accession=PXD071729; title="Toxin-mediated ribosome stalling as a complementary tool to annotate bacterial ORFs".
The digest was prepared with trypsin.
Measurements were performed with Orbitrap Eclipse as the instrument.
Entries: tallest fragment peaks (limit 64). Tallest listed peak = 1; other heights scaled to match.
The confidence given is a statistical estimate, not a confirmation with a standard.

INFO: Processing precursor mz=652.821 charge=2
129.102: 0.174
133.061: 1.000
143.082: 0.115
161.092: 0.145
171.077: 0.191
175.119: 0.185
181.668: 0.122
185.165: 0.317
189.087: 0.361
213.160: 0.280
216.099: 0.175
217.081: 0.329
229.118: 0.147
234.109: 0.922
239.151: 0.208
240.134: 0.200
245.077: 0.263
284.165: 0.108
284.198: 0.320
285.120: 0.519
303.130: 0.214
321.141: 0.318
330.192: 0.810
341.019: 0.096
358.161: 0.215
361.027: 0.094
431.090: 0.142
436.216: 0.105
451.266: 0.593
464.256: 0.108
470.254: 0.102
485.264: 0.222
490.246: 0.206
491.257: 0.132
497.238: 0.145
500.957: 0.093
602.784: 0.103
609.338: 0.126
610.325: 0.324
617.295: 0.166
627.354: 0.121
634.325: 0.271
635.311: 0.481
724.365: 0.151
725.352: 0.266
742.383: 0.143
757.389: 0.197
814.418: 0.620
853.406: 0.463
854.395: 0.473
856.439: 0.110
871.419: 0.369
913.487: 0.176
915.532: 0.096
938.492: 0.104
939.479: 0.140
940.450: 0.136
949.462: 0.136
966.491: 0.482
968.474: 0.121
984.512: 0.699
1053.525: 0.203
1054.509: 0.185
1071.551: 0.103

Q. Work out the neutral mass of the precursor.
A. Take the m/z, subtract 1.00728, multiply what remains by 2, and you get 1303.627 Da.

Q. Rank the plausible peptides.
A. {"QKQELDEISTN": 0.99}

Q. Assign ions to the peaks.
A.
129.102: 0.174 unknown
133.061: 1.000 y1
143.082: 0.115 unknown
161.092: 0.145 internal ST-CO
171.077: 0.191 internal ST-H2O
175.119: 0.185 unknown
181.668: 0.122 unknown
185.165: 0.317 unknown
189.087: 0.361 internal ST
213.160: 0.280 unknown
216.099: 0.175 y2-H2O
217.081: 0.329 y2-NH3
229.118: 0.147 internal LD
234.109: 0.922 y2
239.151: 0.208 b2-H2O
240.134: 0.200 b2-NH3
245.077: 0.263 unknown
284.165: 0.108 unknown
284.198: 0.320 unknown
285.120: 0.519 unknown
303.130: 0.214 y3-H2O
321.141: 0.318 y3
330.192: 0.810 unknown
341.019: 0.096 unknown
358.161: 0.215 internal ELD
361.027: 0.094 unknown
431.090: 0.142 unknown
436.216: 0.105 b7^2
451.266: 0.593 unknown
464.256: 0.108 unknown
470.254: 0.102 unknown
485.264: 0.222 unknown
490.246: 0.206 unknown
491.257: 0.132 unknown
497.238: 0.145 b4-NH3
500.957: 0.093 unknown
602.784: 0.103 unknown
609.338: 0.126 b5-H2O
610.325: 0.324 b5-NH3
617.295: 0.166 unknown
627.354: 0.121 b5
634.325: 0.271 unknown
635.311: 0.481 unknown
724.365: 0.151 b6-H2O
725.352: 0.266 b6-NH3
742.383: 0.143 b6
757.389: 0.197 unknown
814.418: 0.620 unknown
853.406: 0.463 b7-H2O
854.395: 0.473 b7-NH3
856.439: 0.110 unknown
871.419: 0.369 b7
913.487: 0.176 unknown
915.532: 0.096 unknown
938.492: 0.104 unknown
939.479: 0.140 unknown
940.450: 0.136 unknown
949.462: 0.136 unknown
966.491: 0.482 b8-H2O
968.474: 0.121 unknown
984.512: 0.699 b8
1053.525: 0.203 b9-H2O
1054.509: 0.185 b9-NH3
1071.551: 0.103 b9

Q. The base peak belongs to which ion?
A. At m/z 133.061 the ion is y1, which denotes the last residue (N), charge 1+.